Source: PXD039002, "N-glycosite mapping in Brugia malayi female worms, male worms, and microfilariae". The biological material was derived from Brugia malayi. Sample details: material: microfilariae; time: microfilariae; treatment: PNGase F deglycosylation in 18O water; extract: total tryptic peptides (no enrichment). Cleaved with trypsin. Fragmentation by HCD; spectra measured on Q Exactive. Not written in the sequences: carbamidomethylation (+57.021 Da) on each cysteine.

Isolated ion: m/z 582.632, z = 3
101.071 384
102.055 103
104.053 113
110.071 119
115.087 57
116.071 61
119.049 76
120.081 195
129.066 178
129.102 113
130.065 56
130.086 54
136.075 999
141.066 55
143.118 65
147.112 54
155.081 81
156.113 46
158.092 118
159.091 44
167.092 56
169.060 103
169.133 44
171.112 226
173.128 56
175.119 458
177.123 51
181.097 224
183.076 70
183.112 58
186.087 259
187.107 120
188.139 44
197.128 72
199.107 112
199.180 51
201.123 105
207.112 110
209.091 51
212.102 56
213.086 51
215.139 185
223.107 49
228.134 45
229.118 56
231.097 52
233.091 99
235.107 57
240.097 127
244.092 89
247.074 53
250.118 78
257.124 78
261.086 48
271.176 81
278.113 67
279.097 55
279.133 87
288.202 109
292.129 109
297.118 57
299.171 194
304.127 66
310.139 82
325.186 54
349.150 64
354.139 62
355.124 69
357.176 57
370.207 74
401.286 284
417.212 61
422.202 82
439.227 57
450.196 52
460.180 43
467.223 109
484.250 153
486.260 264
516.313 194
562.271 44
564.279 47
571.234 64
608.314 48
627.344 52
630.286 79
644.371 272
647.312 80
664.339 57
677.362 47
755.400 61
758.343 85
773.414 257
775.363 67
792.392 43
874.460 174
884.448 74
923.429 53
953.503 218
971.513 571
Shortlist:
* LGQANYQPTEQDILR 99%
Modified residues: none | Monoisotopic mass: 1744.8744 Da | Bonds covered: 13 of 14 | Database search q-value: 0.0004 | Organism: Brugia malayi | Observed mass: 1744.874 Da
Fragment assignments:
- 175.119: y1
- 288.202: y2
- 401.286: y3
- 516.313: y4
- 644.371: y5
- 773.414: y6
- 874.460: y7
- 971.513: y8
- 486.260: y8++
- 171.112: b2
- 299.171: b3
- 370.207: b4
- 484.250: b5
- 647.312: b6
- 158.092: y1-NH3
- 627.344: y5-NH3
- 755.400: y6-H2O
- 953.503: y8-H2O
- 467.223: b5-NH3
- 630.286: b6-NH3
- 758.343: b7-NH3
- 143.118: a2
- 271.176: a3
- 181.097: internal-PT-H2O
- 186.087: internal-GQ
- 199.107: internal-PT
- 201.123: internal-DI-CO
- 213.086: internal-TE-H2O
- 229.118: internal-DI
- 231.097: internal-TE
- 244.092: internal-QD
- 250.118: internal-NY-CO
- 257.124: internal-GQA
- 278.113: internal-NY
- 292.129: internal-YQ
- 349.150: internal-ANY
- 357.176: internal-QDI
- 571.234: internal-PTEQD
- 101.071: imm. Q
- 102.055: imm. E
- 136.075: imm. Y